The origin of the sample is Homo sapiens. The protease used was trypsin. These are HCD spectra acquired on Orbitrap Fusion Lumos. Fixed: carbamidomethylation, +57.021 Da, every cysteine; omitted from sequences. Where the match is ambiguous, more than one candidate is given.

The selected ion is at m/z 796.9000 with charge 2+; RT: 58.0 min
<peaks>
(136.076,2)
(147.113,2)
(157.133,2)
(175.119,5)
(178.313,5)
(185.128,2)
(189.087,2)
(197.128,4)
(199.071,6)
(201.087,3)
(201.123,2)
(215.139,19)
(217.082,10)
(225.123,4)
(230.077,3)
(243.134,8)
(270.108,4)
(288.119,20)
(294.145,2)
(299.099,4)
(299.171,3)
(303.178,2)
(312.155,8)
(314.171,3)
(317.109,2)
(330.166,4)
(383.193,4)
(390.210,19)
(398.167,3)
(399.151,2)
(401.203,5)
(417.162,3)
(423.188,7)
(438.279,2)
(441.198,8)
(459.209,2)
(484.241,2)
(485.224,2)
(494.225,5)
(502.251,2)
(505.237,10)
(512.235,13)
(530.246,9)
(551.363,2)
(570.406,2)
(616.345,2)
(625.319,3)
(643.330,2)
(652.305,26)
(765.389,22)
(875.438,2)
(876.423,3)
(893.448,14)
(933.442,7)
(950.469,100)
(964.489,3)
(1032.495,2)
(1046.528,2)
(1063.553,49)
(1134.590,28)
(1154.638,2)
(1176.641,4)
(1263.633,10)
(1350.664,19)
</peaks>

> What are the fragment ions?
175.119 y1 +R
303.178 y2 +Q
390.210 y3 +S
505.237 y4 +D
652.305 y5 +F
765.389 y6 +I
893.448 y7 +Q
950.469 y8 +G
1063.553 y9 +L
1134.590 y10 +A
1263.633 y11 +E
1350.664 y12 +S
243.134 b2 +EL
330.166 b3 +S
459.209 b4 +E
530.246 b5 +A
643.330 b6 +L
875.438 y7-H2O
876.423 y7-NH3
933.442 y8-NH3
1046.528 y9-NH3
225.123 b2-H2O
312.155 b3-H2O
441.198 b4-H2O
512.235 b5-H2O
625.319 b6-H2O
215.139 a2
502.251 a5
157.133 internal AL-CO
185.128 internal AL
189.087 internal SE-CO
199.071 internal SE-H2O
201.087 internal EA
201.123 internal LS
217.082 internal SE
270.108 internal SEA-H2O
288.119 internal SEA
299.171 internal LGQ
314.171 internal EAL
401.203 internal LSEA

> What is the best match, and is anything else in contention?
ELSEALGQIFDSQR
Confidence: secure, 99%